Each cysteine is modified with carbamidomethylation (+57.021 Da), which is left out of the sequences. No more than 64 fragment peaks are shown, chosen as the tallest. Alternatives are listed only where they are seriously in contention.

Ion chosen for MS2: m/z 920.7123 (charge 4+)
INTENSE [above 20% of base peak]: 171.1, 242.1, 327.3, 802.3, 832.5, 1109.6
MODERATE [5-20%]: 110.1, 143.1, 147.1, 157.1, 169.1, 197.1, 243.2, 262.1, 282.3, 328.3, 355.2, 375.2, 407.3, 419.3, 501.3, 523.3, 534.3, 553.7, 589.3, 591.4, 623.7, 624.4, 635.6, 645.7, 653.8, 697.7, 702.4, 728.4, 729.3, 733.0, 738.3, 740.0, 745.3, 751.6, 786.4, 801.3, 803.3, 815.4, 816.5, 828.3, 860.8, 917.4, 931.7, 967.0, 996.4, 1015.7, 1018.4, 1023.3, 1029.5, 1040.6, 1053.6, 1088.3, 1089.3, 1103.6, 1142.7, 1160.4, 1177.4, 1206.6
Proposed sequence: VAAIPALHDVSEFIHFACTSEDINNLSHALM[Oxidation]LK
Certainty: 99%
Other contenders: none close
Chemical formula: C163H255N43O50S2
Precursor error: +0.7 ppm
Share of listed intensity explained: 35%
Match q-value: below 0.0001
Stretches of unproven order: V1-A2, P5-A6, H8-I14, H15-F16, A17-D22, I23-L26, A29-L30, M31-L32
Identified fragments: 110.1 H immonium, 143.1 a2, 147.1 y1, 171.1 b2, 242.1 b3, 327.3 a4, 355.2 b4, 407.3 y3, 523.3 b6, 591.4 y5, 635.6 y11(2+), 728.4 y6, 740.0 y19(3+), 815.4 y7, 931.7 y16(2+) or y24(3+), 967.0 y17(2+), 1015.7 y26(3+), 1040.6 y18(2+) or b19(2+)

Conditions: The sample was prepared from Salmonella phage SPN3US. Conditions of this sample: material: cells; medium: M9CA medium with glucose. Protein cleavage by trypsin. Data were collected on Orbitrap Fusion Lumos. The fragment scans are low resolution (about ±0.5 m/z).